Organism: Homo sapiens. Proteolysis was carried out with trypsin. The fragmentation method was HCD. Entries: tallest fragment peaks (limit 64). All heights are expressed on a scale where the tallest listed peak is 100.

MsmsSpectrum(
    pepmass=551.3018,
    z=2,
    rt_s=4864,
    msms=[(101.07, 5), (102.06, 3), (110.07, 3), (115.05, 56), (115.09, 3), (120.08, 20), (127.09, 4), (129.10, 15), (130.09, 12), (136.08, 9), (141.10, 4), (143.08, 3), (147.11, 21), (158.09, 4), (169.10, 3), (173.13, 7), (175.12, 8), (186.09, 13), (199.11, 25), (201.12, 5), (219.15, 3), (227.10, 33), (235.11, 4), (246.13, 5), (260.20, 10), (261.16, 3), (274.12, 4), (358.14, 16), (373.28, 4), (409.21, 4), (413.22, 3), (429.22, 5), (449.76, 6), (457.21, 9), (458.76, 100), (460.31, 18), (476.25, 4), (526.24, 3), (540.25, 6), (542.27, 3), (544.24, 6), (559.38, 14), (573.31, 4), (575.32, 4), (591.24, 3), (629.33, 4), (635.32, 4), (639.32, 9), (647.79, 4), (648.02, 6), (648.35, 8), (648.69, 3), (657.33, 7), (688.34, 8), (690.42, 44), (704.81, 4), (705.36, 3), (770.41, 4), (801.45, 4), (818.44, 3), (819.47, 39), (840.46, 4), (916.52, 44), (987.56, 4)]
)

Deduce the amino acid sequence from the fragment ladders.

The 2+ precursor ion, m/z 551.3018, has neutral mass 1100.589 Da.

y series, C-terminal end first, starting from the mass of water plus a proton (19.018):
y1 147.11: +128.09 = K
y2 260.20: +113.09 = L/I
y3 373.28: +113.08 = L/I
y4 460.31: +87.03 = S
y5 559.38: +99.07 = V
y6 690.42: +131.04 = M
y7 819.47: +129.05 = E
y8 916.52: +97.05 = P
y9 987.56: +71.04 = A
From the last y ion up to MH+: 114.04 = maybe N, or G + G

The b-ion series, read from the N-terminus, with a start of 1.007 (one proton):
b? 115.05: +114.04 = maybe N, or G + G
b? 186.09: +71.04 = A

So far the sequence reads <gap 114.04>APEMVSLLK, with masses in place of the unread parts. I and L are not distinguished.

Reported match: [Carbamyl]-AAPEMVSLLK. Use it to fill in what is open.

114.04: [Carbamyl]-A, 114.043 by calculation
Whole peptide: calculated 1100.590 Da, measured 1100.589.

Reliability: 99%
Fragment matches: 458.76 y8++, 115.05 b1, 916.52 y8, 690.42 y6, 819.47 y7, 227.10 internal PE, 199.11 internal PE-CO, 147.11 y1, 460.31 y4, 358.14 internal PEM, 129.10 y1-H2O, 559.38 y5, 186.09 b2, 130.09 y1-NH3, 260.20 y2, 457.21 internal PEMV, 173.13 internal SL-CO, 657.33 internal PEMVSL, 449.76 y8-H2O++, 544.24 internal PEMVS, 201.12 internal SL, 158.09 a2, 801.45 y7-H2O, 987.56 y9, 141.10 internal AP-CO, 373.28 y3, 169.10 internal AP, 102.06 Imm-E